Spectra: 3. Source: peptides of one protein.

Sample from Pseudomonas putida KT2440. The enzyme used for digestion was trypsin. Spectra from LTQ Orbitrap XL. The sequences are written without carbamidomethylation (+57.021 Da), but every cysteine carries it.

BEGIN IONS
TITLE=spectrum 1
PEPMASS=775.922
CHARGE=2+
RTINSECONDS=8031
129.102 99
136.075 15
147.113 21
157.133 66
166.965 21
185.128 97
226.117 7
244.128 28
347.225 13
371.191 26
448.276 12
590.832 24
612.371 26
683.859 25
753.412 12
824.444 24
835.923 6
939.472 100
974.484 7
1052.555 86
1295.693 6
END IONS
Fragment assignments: y1 = 147.113 | y3 = 347.225 | y4 = 448.276 | y7 = 753.412 | y8 = 824.444 | y9 = 939.472 | y10 = 1052.555 | y11(2+) = 590.832 | y12 = 1295.693 | y13(2+) = 683.859 | b2 = 185.128 | b4 = 371.191 | b6 = 612.371 | y1-H2O = 129.102 | a2 = 157.133 | int(DK) = 244.128 | Imm-Y = 136.075
Peptide: ALADKIDAAYATSLK (almost certain, 99%)

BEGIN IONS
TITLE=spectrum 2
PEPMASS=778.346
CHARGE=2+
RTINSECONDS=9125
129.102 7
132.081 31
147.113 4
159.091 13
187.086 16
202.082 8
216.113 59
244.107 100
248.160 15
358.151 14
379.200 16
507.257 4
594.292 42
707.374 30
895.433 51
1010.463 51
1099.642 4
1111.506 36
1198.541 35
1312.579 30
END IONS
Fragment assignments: y1 = 147.113 | y2 = 248.160 | y3 = 379.200 | y4 = 507.257 | y5 = 594.292 | y6 = 707.374 | y8 = 895.433 | y9 = 1010.463 | y10 = 1111.506 | y11 = 1198.541 | y12 = 1312.579 | b2 = 244.107 | b3 = 358.151 | y1-H2O = 129.102 | a2 = 216.113 | int(NS) = 202.082 | Imm-W = 159.091
Peptide: GWNSTDGMLSQMTK (almost certain, 99%)

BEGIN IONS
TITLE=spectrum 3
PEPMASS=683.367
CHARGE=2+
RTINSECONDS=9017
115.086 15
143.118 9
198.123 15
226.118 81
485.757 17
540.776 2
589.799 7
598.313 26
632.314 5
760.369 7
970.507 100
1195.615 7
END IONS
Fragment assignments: y5 = 632.314 | y6 = 760.369 | y8 = 970.507 | y8(2+) = 485.757 | y10 = 1195.615 | y10(2+) = 598.313 | y9-H2O(2+) = 540.776 | y10-NH3(2+) = 589.799 | a2 = 143.118 | int(PQ-CO) = 198.123 | int(PQ) = 226.118
Peptide: GIPQPLQAEAWR (highly likely, 90%)

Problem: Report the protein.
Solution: Imelysin-like domain-containing protein (PP_0909, Q88PE1).

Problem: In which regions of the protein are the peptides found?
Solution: GWNSTDGMLSQMTK (182-195), GIPQPLQAEAWR (236-247), ALADKIDAAYATSLK (284-298).

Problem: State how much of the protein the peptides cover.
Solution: covered=41; length=354 residues; coverage=12%